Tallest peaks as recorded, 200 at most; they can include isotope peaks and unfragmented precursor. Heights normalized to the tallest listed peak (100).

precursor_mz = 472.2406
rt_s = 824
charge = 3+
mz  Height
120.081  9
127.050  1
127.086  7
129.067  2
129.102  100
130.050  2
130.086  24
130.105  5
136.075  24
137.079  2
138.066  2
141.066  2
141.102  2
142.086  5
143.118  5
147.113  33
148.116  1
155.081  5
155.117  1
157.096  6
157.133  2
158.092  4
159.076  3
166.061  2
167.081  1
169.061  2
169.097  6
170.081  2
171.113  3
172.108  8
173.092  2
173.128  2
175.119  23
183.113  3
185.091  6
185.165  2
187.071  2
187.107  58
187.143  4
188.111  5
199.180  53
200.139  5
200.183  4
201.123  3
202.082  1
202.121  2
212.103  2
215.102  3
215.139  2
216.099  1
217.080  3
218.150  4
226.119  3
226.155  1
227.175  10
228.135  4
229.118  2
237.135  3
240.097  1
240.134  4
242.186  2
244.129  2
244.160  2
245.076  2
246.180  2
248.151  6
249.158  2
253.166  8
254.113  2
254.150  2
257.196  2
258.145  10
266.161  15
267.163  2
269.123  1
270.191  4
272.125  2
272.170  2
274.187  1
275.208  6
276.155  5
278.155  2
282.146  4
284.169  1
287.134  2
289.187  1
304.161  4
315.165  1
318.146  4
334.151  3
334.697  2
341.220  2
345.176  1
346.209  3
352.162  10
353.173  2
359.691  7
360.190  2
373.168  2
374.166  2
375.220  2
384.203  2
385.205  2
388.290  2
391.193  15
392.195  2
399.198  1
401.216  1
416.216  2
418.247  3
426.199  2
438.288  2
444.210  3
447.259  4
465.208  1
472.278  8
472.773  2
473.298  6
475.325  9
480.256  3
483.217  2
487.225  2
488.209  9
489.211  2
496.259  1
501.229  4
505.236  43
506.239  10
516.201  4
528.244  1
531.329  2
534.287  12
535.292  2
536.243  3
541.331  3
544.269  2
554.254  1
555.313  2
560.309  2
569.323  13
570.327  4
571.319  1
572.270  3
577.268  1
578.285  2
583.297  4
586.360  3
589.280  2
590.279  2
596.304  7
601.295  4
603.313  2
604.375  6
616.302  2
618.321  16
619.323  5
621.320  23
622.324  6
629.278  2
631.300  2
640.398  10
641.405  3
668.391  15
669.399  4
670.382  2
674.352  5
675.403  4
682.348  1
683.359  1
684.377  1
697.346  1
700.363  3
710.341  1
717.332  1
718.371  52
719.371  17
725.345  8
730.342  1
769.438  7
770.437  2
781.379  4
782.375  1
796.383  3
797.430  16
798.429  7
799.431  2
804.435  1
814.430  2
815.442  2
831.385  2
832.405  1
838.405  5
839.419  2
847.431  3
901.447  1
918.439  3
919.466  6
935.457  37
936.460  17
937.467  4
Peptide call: DVHKPGYLNSER
Assignment confidence: 99%
Molecular formula: C61H95N19O20 | Theoretical neutral mass: 1413.7001 Da | Mass error: -0.1 ppm | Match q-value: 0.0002 | Protein match: Ezrin (EZR, A0A8V0XUZ3) | Residues: 173-184 | Species: Gallus gallus | Measured neutral mass: 1413.700 Da | Stretches of unproven order: D1-V2
Matched peaks: 136.075 is imm. Y, 137.079 is imm. Y iso1, 158.092 is y(1)-NH3, 175.119 is y(1), 187.107 is a(2), 188.111 is a(2) iso1, 215.102 is b(2), 287.134 is y(2)-NH3, 304.161 is y(2), 315.165 is int LNS, 318.146 is int PGY, 334.151 is b(3)-H2O, 352.162 is b(3), 374.166 is y(3)-NH3, 391.193 is y(3), 392.195 is y(3) iso1, 399.198 is b(7)(2+), 444.210 is int LNSE, 480.256 is b(4), 487.225 is y(4)-H2O, 488.209 is y(4)-NH3, 489.211 is y(4)-NH3 iso1, 505.236 is y(4), 506.239 is y(4) iso1, 601.295 is y(5)-NH3, 618.321 is y(5), 619.323 is y(5) iso1, 781.379 is y(6), 782.375 is y(6) iso1, 838.405 is y(7), 918.439 is y(8)-NH3, 935.457 is y(8), 936.460 is y(8) iso1, 937.467 is y(8) iso2

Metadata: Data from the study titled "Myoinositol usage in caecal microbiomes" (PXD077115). The origin of the sample is Gallus gallus. Experimental condition: material: enrichment culture cell pellet from caecal digesta; treatment: 13C-labelled myo-inositol, 1 mM; dose: 1 mM; time: 8 hour incubation; medium: anaerobic minimal medium, 39 °C. Cleaved with trypsin. For these measurements the instrument was Q Exactive HF and fragmentation was done by HCD.